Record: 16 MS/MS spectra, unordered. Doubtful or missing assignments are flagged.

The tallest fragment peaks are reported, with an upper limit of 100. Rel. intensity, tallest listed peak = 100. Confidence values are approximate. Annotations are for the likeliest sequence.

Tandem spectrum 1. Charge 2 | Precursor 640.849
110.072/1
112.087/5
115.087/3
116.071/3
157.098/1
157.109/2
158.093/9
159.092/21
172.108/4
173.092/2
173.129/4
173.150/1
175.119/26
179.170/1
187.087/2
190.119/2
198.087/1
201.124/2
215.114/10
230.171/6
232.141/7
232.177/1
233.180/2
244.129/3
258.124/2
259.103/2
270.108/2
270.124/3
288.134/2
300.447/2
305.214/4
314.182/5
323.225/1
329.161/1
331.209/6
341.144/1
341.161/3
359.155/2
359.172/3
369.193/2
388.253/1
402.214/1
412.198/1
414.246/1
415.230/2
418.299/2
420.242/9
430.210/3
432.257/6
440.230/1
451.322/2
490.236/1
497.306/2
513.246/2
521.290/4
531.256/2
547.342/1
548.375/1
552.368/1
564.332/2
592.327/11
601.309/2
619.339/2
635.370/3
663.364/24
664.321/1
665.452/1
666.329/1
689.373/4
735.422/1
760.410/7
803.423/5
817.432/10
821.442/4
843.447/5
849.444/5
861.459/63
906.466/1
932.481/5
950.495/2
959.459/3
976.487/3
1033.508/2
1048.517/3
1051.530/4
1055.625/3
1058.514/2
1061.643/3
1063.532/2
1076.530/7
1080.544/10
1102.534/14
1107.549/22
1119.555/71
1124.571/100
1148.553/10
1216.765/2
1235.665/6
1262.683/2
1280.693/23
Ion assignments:
- 861.459: y8
- 175.119: y1
- 663.364: b4
- 1280.693: p
- 159.092: Imm-W
- 592.327: b3
- 215.114: y2-NH3
- 158.093: y1-NH3
- 420.242: b1
- 232.141: y2
- 760.410: y7
- 331.209: y3
- 432.257: y4
- 849.444: b5
- 932.481: b6-H2O
- 112.087: Imm-R-NH3
- 314.182: y3-NH3
- 843.447: y8-H2O
- 689.373: y6
- 305.214: cleaved tag
- 521.290: b2
- 244.129: TAA internal
- 430.210: TAAW internal
- 635.370: a4
- 341.161: AWT-H2O internal
- 359.172: AWT internal
- 415.230: y4-NH3
- 601.309: y5-NH3
- 950.495: b6
- 564.332: a3
- 157.109: y1-H2O
- 329.161: AAW internal
- 414.246: y4-H2O
Candidate peptides:
#1 (tmtpro)-DTAAWTVGR - almost certain, 99%
Modifications: a TMTpro tag on the N-terminus; Calculated mass: 1279.6845 Da; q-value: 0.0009; Precursor neutral mass: 1279.683 Da

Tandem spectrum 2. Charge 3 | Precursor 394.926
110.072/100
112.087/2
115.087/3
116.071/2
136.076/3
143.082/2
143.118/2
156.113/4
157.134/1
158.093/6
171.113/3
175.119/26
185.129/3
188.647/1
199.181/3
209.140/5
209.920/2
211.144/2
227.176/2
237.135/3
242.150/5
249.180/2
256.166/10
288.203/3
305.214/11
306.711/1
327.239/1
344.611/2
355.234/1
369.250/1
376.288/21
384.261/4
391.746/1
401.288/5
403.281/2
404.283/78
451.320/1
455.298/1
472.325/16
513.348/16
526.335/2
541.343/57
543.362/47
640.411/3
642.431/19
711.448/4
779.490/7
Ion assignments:
- 110.072: Imm-H
- 404.283: b1
- 541.343: b2
- 543.362: y5
- 175.119: y1
- 376.288: a1
- 642.431: y6
- 513.348: a2
- 472.325: y4
- 305.214: cleaved tag
- 256.166: AAL internal
- 779.490: y7
- 158.093: y1-NH3
- 209.140: HV-CO internal
- 242.150: VAA internal
- 401.288: y3
- 384.261: y3-NH3
- 711.448: b4
- 640.411: b3
- 199.181: LL-CO internal
- 237.135: HV internal
- 288.203: y2
- 171.113: VA internal
- 115.087: AA-CO internal
- 185.129: AL internal
- 227.176: LL internal
- 143.118: VA-CO internal
- 143.082: AA internal
- 112.087: Imm-R-NH3
- 526.335: y5-NH3
- 455.298: y4-NH3
- 157.134: AL-CO internal
- 391.746: b5++
- 369.250: AALL internal
- 355.234: VAAL internal
Candidate peptides:
#1 (tmtpro)-VHVAALLR - almost certain, 99%
Modifications: a TMTpro tag on the N-terminus; Calculated mass: 1181.7569 Da; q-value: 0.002; Precursor neutral mass: 1181.756 Da

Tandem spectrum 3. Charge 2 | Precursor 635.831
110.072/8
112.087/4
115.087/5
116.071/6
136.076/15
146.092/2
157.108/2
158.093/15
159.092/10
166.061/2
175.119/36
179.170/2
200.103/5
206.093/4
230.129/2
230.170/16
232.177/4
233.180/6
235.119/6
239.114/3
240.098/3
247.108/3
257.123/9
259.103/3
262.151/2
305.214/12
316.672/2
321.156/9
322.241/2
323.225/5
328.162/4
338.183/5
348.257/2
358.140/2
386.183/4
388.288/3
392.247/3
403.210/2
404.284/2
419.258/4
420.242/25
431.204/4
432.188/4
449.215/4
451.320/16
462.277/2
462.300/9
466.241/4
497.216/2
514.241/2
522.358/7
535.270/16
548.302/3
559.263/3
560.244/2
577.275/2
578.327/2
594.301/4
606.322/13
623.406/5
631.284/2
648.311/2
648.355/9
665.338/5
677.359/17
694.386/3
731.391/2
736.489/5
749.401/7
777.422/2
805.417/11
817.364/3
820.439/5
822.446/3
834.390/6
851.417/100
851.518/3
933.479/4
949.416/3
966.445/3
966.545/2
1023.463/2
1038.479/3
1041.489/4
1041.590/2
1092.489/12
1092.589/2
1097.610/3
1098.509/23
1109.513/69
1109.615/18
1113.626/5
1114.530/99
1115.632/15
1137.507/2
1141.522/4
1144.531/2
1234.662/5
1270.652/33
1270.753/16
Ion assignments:
- 851.417: y6
- 175.119: y1
- 1270.652: p
- 420.242: b1
- 677.359: b3
- 158.093: y1-NH3
- 136.076: Imm-Y
- 606.322: b2
- 305.214: cleaved tag
- 805.417: b4
- 159.092: Imm-W
- 321.156: y2-NH3
- 834.390: y6-NH3
- 338.183: y2
- 665.338: y5
- 112.087: Imm-R-NH3
- 466.241: y3
- 933.479: b5
- 449.215: y3-NH3
- 328.162: AQQ internal
- 386.183: WAQ internal
- 594.301: y4
- 392.247: a1
- 578.327: a2
- 577.275: y4-NH3
- 514.241: WAQQ internal
- 157.108: y1-H2O
- 648.311: y5-NH3
- 777.422: a4
Candidate peptides:
#1 (tmtpro)-DWAQQYR - almost certain, 99%
Modifications: a TMTpro tag on the N-terminus; Calculated mass: 1269.6427 Da; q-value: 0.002; Precursor neutral mass: 1269.647 Da

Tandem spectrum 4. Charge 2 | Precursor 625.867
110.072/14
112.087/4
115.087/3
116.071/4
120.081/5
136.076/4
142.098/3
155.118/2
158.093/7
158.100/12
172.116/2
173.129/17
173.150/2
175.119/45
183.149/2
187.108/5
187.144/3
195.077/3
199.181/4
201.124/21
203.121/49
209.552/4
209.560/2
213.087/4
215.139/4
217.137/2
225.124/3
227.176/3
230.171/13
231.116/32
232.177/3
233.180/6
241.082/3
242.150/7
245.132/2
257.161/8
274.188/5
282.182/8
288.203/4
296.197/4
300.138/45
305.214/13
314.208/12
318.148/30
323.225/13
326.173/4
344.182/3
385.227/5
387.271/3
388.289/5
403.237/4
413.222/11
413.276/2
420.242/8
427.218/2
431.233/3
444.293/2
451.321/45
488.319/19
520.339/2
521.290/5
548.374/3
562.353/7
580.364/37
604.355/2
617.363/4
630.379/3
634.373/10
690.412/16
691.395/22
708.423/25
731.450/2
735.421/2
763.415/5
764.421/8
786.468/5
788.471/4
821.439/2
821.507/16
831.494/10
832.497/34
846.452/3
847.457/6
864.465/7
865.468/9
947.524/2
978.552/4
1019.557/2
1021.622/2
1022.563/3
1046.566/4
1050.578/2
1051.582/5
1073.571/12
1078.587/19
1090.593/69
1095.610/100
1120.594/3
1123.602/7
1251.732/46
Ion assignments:
- 175.119: y1
- 488.319: y4
- 305.214: cleaved tag
- 634.373: b3
- 831.494: y7
- 420.242: b1
- 257.161: y2-NH3
- 158.093: y1-NH3
- 864.465: b5
- 521.290: b2
- 274.188: y2
- 763.415: b4
- 112.087: Imm-R-NH3
- 617.363: y5
- 846.452: b5-H2O
- 387.271: y3
- 735.421: a4
Candidate peptides:
#1 (tmtpro)-DTLETIVR - highly likely, 90%
Modifications: a TMTpro tag on the N-terminus; Calculated mass: 1249.7203 Da; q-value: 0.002; Precursor neutral mass: 1249.719 Da

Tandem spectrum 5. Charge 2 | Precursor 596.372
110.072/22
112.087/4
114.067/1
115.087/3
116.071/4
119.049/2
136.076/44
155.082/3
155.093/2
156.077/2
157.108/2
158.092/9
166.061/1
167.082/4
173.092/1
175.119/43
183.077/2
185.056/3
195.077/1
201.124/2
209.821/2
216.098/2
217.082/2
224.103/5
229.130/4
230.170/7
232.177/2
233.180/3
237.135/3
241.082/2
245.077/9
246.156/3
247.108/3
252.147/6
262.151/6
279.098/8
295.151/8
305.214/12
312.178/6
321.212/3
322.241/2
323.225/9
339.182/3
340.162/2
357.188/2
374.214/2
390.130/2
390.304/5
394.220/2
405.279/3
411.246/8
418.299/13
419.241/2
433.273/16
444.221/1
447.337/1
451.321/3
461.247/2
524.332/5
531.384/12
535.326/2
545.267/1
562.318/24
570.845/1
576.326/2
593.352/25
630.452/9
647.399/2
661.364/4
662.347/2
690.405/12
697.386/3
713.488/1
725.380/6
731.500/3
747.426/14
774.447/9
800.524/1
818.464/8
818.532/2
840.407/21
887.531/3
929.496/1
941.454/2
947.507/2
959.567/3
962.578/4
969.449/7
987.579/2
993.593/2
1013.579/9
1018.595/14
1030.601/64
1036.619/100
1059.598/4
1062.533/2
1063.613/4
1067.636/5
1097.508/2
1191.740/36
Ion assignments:
- 175.119: y1
- 1191.740: p
- 418.299: b1
- 531.384: b2
- 305.214: cleaved tag
- 630.452: b3
- 774.447: y7
- 158.092: y1-NH3
- 390.304: a1
- 661.364: y6
- 112.087: Imm-R-NH3
- 229.130: y2-NH3
- 246.156: y2
- 731.500: b4
- 461.247: y4
- 357.188: y3-NH3
- 157.108: y1-H2O
- 374.214: y3
- 818.532: b5
- 800.524: b5-H2O
- 713.488: b4-H2O
- 444.221: y4-NH3
- 545.267: y5-NH3
Candidate peptides:
#1 (tmtpro)-LLVTSQAR - almost certain, 99%
Modifications: a TMTpro tag on the N-terminus; Calculated mass: 1190.7308 Da; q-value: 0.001; Precursor neutral mass: 1190.729 Da

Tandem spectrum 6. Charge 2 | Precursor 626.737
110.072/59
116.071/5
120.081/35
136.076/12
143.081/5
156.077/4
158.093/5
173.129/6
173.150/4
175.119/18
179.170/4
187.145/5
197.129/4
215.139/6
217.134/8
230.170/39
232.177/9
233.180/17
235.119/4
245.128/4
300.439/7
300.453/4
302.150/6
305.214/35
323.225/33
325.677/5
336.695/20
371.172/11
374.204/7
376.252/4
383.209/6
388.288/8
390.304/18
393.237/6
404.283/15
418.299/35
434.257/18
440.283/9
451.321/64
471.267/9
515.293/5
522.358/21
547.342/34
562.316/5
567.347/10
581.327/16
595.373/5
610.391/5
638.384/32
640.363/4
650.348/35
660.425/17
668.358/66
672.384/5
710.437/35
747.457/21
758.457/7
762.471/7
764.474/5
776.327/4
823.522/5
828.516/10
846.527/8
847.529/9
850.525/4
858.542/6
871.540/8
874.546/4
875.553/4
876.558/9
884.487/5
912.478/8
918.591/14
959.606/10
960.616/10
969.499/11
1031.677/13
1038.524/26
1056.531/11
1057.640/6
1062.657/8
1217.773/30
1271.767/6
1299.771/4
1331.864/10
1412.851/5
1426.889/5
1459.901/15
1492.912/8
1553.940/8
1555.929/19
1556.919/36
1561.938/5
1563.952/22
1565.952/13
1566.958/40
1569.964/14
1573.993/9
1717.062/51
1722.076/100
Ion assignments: none made
Candidate peptides: none found
Precursor neutral mass: 1251.459 Da

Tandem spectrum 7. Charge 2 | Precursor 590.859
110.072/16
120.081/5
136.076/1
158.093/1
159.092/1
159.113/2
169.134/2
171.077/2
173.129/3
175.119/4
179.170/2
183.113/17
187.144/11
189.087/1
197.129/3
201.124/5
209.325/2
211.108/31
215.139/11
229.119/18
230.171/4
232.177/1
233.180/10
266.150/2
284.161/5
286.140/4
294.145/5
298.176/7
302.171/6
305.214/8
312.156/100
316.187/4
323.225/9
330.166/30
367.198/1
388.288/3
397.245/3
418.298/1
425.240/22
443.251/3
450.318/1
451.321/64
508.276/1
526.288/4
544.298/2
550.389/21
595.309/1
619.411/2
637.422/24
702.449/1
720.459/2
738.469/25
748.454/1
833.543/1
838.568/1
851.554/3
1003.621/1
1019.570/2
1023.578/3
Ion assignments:
- 312.156: b3-H2O
- 451.321: y1
- 211.108: b2-H2O
- 330.166: b3
- 738.469: y4
- 637.422: y3
- 425.240: b4-H2O
- 550.389: y2
- 229.119: b2
- 187.144: TL-CO internal
- 215.139: TL internal
- 305.214: cleaved tag
- 298.176: TLT-H2O internal
- 302.171: a3
- 201.124: a2
- 316.187: TLT internal
- 526.288: b5-H2O
- 443.251: b4
- 851.554: y5
- 197.129: TL-H2O internal
- 720.459: y4-H2O
- 171.077: TS-H2O internal
- 544.298: b5
- 619.411: y3-H2O
- 189.087: TS internal
- 833.543: y5-H2O
Candidate peptides:
#1 (ac)-SVTLTSVK(tmtpro) - highly likely, 90%
Modifications: acetylation on the N-terminus and a TMTpro tag on K8; Calculated mass: 1179.7035 Da; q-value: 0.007; Precursor neutral mass: 1179.703 Da

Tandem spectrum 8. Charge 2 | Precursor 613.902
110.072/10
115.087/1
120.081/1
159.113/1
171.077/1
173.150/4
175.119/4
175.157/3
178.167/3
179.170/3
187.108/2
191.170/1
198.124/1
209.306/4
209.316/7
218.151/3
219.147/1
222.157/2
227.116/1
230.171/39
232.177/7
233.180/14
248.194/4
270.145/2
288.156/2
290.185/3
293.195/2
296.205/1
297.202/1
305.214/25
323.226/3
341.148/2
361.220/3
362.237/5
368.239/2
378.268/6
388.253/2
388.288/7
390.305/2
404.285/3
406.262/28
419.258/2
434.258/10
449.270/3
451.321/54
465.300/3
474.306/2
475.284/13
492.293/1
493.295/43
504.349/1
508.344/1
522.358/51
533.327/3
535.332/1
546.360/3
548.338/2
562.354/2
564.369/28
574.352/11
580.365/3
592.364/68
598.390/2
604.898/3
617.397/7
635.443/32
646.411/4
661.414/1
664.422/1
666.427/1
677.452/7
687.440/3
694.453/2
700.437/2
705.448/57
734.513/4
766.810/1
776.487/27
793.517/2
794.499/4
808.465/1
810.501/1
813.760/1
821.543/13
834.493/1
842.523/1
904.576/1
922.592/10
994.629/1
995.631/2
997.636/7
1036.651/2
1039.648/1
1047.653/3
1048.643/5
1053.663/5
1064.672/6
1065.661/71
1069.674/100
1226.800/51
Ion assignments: none made
Candidate peptides: unassigned
Precursor neutral mass: 1225.789 Da

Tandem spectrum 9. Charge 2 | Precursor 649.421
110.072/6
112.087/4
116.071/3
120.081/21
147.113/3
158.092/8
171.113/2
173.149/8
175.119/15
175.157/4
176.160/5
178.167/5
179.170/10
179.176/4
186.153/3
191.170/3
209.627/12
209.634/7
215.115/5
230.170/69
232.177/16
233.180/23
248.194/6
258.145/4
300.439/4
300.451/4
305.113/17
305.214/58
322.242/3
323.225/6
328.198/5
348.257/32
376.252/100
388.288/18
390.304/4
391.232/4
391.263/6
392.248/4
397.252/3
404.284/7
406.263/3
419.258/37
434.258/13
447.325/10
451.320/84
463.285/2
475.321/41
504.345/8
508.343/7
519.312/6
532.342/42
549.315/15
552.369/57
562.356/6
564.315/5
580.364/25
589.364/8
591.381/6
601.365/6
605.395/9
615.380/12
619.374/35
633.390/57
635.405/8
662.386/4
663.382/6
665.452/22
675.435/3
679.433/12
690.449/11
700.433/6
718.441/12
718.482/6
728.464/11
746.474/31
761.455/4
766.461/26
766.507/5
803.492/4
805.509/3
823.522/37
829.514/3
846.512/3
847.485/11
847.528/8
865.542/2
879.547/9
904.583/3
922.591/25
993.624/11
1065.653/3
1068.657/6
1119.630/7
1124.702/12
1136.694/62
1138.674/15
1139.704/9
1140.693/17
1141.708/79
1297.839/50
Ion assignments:
- 376.252: b1
- 451.320: y1
- 305.214: cleaved tag
- 633.390: b4
- 552.369: y2
- 1297.839: p
- 532.342: b3
- 475.321: b2
- 823.522: y5
- 348.257: a1
- 746.474: b5
- 922.591: y6
- 665.452: y3
- 615.380: b4-H2O
- 728.464: b5-H2O
- 447.325: a2
- 605.395: a4
- 504.345: a3
- 847.528: b6
- 718.482: a5
- 766.507: y4
- 258.145: VGT internal
- 904.583: y6-H2O
- 805.509: y5-H2O
- 829.514: b6-H2O
Candidate peptides:
#1 (tmtpro)-AVGTITK(tmtpro) - highly likely, 85%
Modifications: a TMTpro tag on the N-terminus and a TMTpro tag on K7; Calculated mass: 1296.8262 Da; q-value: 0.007; Precursor neutral mass: 1296.827 Da

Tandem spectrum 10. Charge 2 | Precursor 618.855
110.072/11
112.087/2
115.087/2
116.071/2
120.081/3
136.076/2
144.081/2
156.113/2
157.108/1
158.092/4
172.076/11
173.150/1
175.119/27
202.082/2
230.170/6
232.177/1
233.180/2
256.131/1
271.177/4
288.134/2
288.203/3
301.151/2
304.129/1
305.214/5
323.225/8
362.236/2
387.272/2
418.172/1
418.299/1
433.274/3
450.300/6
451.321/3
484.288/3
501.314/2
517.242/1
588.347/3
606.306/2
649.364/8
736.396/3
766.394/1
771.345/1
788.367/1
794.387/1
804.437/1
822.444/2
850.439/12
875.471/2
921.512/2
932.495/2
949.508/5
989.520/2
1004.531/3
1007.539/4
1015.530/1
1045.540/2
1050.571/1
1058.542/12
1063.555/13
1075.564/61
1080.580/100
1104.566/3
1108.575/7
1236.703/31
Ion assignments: none made
Candidate peptides: unidentified
Precursor neutral mass: 1235.695 Da

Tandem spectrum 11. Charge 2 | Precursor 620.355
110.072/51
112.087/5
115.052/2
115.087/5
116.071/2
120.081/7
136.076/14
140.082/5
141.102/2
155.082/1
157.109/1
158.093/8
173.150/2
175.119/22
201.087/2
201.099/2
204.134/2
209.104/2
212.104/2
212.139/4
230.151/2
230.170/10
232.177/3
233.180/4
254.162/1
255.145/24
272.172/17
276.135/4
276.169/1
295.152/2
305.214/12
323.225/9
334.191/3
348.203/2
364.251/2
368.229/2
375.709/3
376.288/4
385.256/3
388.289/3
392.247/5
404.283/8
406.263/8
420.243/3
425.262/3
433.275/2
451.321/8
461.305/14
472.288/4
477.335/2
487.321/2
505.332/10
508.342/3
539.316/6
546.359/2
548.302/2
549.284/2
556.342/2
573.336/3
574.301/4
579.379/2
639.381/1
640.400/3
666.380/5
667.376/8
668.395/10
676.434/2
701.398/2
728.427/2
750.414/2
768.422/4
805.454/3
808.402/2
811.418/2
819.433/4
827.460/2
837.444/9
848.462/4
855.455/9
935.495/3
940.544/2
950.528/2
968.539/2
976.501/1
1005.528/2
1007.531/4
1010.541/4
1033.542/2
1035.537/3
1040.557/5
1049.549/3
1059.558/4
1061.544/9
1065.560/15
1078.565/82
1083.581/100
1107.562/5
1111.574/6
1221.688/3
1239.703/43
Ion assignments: none made
Candidate peptides: no peptide assigned
Precursor neutral mass: 1238.695 Da

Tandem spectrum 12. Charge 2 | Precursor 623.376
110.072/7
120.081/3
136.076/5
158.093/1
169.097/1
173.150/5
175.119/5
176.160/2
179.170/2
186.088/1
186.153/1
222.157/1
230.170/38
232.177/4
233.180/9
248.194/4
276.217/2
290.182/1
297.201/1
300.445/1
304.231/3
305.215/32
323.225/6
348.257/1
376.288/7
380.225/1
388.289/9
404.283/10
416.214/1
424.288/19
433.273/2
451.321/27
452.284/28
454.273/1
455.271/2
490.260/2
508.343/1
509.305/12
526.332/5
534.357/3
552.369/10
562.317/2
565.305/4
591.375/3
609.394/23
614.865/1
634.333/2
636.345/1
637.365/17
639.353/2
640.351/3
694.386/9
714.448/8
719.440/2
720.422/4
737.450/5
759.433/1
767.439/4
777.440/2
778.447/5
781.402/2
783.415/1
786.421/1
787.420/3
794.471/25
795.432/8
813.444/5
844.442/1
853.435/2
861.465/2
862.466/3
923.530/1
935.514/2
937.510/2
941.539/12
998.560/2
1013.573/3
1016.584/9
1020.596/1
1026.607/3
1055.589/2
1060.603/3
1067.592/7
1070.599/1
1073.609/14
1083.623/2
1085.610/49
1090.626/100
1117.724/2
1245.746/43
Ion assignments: none made
Candidate peptides: not identified
Precursor neutral mass: 1244.737 Da

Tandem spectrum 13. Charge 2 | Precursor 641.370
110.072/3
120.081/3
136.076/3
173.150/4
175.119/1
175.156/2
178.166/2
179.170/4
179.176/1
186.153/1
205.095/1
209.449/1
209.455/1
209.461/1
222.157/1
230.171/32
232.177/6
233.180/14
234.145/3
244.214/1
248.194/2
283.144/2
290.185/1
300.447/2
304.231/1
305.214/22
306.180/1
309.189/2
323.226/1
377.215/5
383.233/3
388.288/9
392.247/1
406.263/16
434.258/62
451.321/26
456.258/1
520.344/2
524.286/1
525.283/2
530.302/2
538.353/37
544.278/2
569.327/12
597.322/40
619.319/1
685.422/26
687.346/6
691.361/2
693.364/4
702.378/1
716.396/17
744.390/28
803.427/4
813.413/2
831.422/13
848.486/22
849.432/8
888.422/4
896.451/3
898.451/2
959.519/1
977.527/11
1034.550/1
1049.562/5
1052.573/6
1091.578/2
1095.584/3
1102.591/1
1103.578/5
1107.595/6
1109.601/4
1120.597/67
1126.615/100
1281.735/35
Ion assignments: none made
Candidate peptides: none found
Precursor neutral mass: 1280.725 Da

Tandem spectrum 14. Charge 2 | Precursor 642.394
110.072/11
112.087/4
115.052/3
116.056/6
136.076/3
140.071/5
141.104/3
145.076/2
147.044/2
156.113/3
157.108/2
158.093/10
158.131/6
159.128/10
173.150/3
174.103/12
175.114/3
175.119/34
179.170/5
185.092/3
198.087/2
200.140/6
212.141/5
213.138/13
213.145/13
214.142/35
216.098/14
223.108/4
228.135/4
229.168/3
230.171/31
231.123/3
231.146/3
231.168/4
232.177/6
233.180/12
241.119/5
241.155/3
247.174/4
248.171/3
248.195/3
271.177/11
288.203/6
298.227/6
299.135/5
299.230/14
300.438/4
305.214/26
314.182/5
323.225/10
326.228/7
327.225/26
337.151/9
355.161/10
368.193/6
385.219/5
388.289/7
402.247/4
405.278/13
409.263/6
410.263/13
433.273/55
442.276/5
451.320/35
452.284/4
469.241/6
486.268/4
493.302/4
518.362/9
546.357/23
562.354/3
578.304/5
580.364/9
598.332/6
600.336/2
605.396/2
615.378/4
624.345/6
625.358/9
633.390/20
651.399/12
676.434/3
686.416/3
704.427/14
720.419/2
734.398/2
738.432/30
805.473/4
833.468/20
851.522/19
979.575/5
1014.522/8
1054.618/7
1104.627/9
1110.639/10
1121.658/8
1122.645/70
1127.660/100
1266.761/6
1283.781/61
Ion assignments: none made
Candidate peptides: none found
Precursor neutral mass: 1282.773 Da

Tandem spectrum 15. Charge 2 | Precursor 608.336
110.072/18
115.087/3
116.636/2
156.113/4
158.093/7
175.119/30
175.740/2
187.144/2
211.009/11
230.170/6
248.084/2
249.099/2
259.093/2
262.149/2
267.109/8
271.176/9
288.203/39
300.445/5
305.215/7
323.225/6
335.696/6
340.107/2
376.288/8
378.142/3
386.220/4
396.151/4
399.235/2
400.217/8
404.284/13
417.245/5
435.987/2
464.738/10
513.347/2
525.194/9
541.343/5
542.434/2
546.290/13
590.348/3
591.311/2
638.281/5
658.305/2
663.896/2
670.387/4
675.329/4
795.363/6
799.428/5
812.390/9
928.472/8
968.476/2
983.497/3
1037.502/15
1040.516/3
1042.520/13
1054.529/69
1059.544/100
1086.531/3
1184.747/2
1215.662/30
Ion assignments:
- 288.203: y2
- 1215.662: p
- 175.119: y1
- 110.072: Imm-H
- 546.290: y4
- 404.284: b1
- 464.738: b5++
- 812.390: y6
- 525.194: HEEE internal
- 271.176: y2-NH3
- 400.217: b4++
- 928.472: b5
- 376.288: a1
- 158.093: y1-NH3
- 305.215: cleaved tag
- 795.363: y6-NH3
- 541.343: b2
- 417.245: y3
- 799.428: b4
- 670.387: b3
- 396.151: HEE internal
- 675.329: y5
- 378.142: HEE-H2O internal
- 513.347: a2
- 399.235: y3-H2O
- 658.305: y5-NH3
Candidate peptides:
#1 (tmtpro)-VHEEEIR - highly likely, 85%
Modifications: a TMTpro tag on the N-terminus; Calculated mass: 1214.6580 Da; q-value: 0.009; Precursor neutral mass: 1214.657 Da

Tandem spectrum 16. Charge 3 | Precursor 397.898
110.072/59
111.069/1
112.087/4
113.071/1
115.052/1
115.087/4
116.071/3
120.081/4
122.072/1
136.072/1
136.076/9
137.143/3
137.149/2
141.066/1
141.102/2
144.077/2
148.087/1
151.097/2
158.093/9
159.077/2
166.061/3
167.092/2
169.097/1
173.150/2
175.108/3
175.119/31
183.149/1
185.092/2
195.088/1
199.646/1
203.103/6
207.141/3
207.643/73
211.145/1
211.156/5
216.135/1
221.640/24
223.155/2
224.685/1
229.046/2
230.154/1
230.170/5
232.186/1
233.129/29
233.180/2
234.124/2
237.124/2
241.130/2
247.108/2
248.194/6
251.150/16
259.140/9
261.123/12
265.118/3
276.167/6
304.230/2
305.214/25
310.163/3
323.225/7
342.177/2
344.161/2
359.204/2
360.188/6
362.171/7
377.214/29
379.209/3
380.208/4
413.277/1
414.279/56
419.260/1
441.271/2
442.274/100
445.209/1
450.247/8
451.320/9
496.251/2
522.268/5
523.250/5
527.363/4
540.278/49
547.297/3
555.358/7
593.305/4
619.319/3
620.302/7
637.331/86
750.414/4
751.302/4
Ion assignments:
- 442.274: b1
- 637.331: y5
- 110.072: Imm-H
- 414.279: a1
- 540.278: y4
- 175.119: y1
- 377.214: y3
- 233.129: PY-CO internal
- 305.214: cleaved tag
- 221.640: b1++
- 261.123: PY internal
- 158.093: y1-NH3
- 136.076: Imm-Y
- 259.140: y2-NH3
- 620.302: y5-NH3
- 555.358: b2
- 362.171: PYT internal
- 360.188: y3-NH3
- 203.103: TT internal
- 276.167: y2
- 522.268: y4-H2O
- 523.250: y4-NH3
- 527.363: a2
- 112.087: Imm-R-NH3
- 750.414: y6
- 265.118: YT internal
- 619.319: y5-H2O
- 310.163: y5-H2O++
- 175.108: TT-CO internal
- 344.161: PYT-H2O internal
- 359.204: y3-H2O
- 247.108: YT-H2O internal
- 237.124: YT-CO internal
- 185.092: TT-H2O internal
- 211.145: LP internal
- 183.149: LP-CO internal
Candidate peptides:
#1 (tmtpro)-HLPYTTR - highly likely, 95%
Modifications: a TMTpro tag on the N-terminus; Calculated mass: 1190.6732 Da; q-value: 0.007; Precursor neutral mass: 1190.672 Da

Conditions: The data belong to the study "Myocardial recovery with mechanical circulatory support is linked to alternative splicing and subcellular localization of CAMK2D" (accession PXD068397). The sample under study is from Homo sapiens. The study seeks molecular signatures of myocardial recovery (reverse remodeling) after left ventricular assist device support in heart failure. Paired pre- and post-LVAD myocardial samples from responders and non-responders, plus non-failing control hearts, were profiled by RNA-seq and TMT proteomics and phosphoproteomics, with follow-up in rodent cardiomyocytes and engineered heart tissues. Protease: trypsin. The data come from Q Exactive HF-X. Peaks come from MaxQuant's processed lists, in which most multiply charged fragments are given as 1+.